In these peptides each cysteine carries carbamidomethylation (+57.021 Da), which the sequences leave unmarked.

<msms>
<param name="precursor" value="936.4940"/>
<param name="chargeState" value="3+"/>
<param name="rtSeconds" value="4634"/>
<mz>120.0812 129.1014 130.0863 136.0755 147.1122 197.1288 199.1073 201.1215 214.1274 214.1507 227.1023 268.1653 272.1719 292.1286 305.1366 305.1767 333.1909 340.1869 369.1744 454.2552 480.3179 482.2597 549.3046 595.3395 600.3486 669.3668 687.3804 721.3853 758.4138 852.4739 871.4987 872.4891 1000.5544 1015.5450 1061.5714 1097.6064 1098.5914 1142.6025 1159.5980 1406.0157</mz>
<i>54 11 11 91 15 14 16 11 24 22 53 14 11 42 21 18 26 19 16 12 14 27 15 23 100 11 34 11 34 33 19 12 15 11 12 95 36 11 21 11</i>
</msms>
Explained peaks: no ion series assigned
Best match: unassigned

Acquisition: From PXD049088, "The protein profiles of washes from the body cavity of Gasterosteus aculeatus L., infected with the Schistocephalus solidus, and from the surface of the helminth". Species in the dataset: Gasterosteus aculeatus and Schistocephalus solidus. Conditions of this sample: setting: wild-caught, freshwater lake. Proteins were digested with trypsin. The peptides were measured on Q Exactive HF-X.